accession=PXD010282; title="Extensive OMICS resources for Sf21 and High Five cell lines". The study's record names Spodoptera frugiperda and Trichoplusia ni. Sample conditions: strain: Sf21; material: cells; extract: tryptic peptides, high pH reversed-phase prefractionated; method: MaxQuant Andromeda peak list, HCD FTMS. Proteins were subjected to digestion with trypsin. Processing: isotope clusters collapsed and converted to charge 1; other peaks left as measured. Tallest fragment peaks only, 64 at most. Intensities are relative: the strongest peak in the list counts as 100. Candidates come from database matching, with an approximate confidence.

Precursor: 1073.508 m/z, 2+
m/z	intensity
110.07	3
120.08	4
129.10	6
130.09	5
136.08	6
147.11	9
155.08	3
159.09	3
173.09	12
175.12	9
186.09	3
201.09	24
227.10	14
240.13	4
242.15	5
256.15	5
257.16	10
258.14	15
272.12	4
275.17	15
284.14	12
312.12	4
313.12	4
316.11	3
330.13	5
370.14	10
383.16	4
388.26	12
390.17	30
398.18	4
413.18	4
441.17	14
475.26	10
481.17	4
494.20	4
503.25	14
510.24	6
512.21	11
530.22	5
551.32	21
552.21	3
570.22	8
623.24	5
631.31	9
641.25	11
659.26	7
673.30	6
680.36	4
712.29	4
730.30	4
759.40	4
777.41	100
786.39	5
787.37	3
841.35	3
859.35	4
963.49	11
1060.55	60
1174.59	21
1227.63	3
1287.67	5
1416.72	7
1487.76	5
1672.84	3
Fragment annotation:
147.11	y1 +K
275.17	y2 +Q
388.26	y3 +I
551.32	y4 +Y
680.36	y5 +E
777.41	y6 +P
963.49	y7 +W
1060.55	y8 +P
1174.59	y9 +N
1287.67	y10 +L
1416.72	y11 +E
1487.76	y12 +A
1672.84	y15 +GGA
201.09	b2 +AE
330.13	b3 +E
659.26	b8
730.30	b9 +A
859.35	b10 +E
129.10	y1-H2O
130.09	y1-NH3
257.16	y2-H2O
258.14	y2-NH3
759.40	y6-H2O
570.22	b7-H2O
641.25	b8-H2O
712.29	b9-H2O
173.09	a2
186.09	internal GGA
227.10	internal PE
242.15	internal IQ
256.15	internal PW-CO
272.12	internal AAE
284.14	internal PW
316.11	internal EEG
390.17	internal PEY
398.18	internal NPW
413.18	internal WPE
503.25	internal PEYI
510.24	internal PWPE
631.31	internal PEYIQ
673.30	internal PWPEY
786.39	internal PWPEYI
136.08	immonium Y
159.09	immonium W
Peptide matches:
* AEEGSGGAAELNPWPEYIQK [0.99]
Monoisotopic mass: 2145.0015 Da
Matched intensity: 82%
Backbone bonds with an ion: 15 of 19
Measured neutral mass: 2145.001 Da
Residues whose order the peaks leave open: A1-E2, G4-S5, G6-A8